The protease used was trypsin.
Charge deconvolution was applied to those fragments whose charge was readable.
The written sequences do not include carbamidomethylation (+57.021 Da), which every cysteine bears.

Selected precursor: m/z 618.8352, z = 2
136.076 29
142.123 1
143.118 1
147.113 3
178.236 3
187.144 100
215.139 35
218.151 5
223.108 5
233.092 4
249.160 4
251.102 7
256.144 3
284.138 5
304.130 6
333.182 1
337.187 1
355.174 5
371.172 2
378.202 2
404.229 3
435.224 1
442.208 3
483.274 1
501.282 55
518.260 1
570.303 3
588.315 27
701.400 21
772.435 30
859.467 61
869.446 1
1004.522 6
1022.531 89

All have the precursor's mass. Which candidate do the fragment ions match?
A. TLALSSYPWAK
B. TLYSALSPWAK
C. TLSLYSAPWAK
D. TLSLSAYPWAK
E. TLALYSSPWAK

Which one? B, TLYSALSPWAK. The matched b and y ions number 6 for A, 11 for B, 6 for C, 6 for D and 7 for E.

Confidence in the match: 99%
Assigned peaks: y1 147.113, y2 218.151, y3 404.229, y4 501.282, y5 588.315, y6 701.400, y7 772.435, y8 859.467, y9 1022.531, b2 215.139, b3 378.202, y4-H2O 483.274, y5-H2O 570.303, y9-H2O 1004.522, b5-H2O 518.260, a2 187.144, internal YS-CO 223.108, internal YS-H2O 233.092, internal YS 251.102, internal PW-CO 256.144, internal PW 284.138, internal PWA 355.174, internal SPW 371.172, internal LYSA 435.224, internal SPWA 442.208, Imm-Y 136.076